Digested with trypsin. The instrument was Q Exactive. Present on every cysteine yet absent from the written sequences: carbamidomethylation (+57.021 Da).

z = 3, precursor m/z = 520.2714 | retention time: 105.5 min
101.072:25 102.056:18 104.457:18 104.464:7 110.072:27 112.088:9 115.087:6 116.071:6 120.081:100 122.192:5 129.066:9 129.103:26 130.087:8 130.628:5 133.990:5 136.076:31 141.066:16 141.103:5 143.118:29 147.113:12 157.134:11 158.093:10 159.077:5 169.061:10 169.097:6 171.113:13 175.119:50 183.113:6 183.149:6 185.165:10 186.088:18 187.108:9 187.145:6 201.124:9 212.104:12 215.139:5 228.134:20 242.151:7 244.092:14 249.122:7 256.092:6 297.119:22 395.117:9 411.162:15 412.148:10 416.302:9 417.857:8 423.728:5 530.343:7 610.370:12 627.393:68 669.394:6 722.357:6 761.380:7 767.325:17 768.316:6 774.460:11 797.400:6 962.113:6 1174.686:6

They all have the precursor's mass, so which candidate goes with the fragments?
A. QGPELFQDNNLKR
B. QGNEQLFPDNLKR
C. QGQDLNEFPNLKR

Option C. Counting the matched b and y ions gives 4 for A, 4 for B and 6 for C.

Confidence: 0.99
Ion assignments:
120.081  Imm-F
627.393  y5
175.119  y1
101.072  a1
297.119  b3-NH3
228.134  int LN
102.056  Imm-E
186.088  b2
767.325  b7-H2O
411.162  b4-H2O
244.092  int QD
212.104  int PN
610.370  y5-NH3
774.460  y6
412.148  b4-NH3
158.093  a2
169.061  b2-NH3
416.302  y3
112.088  Imm-R-NH3
530.343  y4
768.316  b7-NH3